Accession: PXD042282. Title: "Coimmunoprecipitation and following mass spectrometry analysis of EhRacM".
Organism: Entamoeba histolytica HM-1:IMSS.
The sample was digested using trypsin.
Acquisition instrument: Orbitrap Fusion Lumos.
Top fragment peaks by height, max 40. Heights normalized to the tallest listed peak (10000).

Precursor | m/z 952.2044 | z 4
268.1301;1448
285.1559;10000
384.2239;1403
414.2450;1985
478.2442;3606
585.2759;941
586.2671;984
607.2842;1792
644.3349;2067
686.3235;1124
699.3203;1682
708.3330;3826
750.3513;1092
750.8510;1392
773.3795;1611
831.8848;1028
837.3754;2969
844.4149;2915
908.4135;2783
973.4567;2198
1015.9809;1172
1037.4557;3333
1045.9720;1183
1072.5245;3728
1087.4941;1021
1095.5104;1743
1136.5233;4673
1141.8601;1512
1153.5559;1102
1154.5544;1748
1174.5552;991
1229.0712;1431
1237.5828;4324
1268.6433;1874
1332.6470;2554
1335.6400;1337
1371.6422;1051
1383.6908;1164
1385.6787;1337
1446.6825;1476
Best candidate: NGLVDSFVHC(+57.02)IEQYIGNYHLNPVVEAETEGVM(+15.99)R (90%)
Calculated mass: 3804.7876 Da | Precursor mass error: +0.2 ppm | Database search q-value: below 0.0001 | Protein: NADP-dependent alcohol dehydrogenase 3 (ADH3, Q24857) | Measured neutral mass: 3804.788 Da | Residues whose order the peaks leave open: N1-L3, D5-E12, G16-L20, P22-V23, G30-R33
Interpreted peaks: 268.1301 b3-17 | 285.1559 b3 | 384.2239 b4 | 414.2450 y4-64 | 478.2442 y4 | 607.2842 y5 | 644.3349 y6-64 | 686.3235 b12(2+) | 708.3330 y6 | 750.3513 b13(2+) | 750.8510 b13(2+) iso1 | 773.3795 y7-64 | 831.8848 b14(2+) | 837.3754 y7 | 844.4149 y8-64 | 908.4135 y8 | 973.4567 y9-64 | 1015.9809 y18(2+) | 1037.4557 y9 | 1072.5245 y19(2+) | 1136.5233 y10 | 1174.5552 y30(3+) | 1229.0712 b21-17(2+) | 1237.5828 b21(2+) | 1268.6433 y12-64 | 1332.6470 y12 | 1335.6400 b23(2+) | 1371.6422 b12 | 1446.6825 y13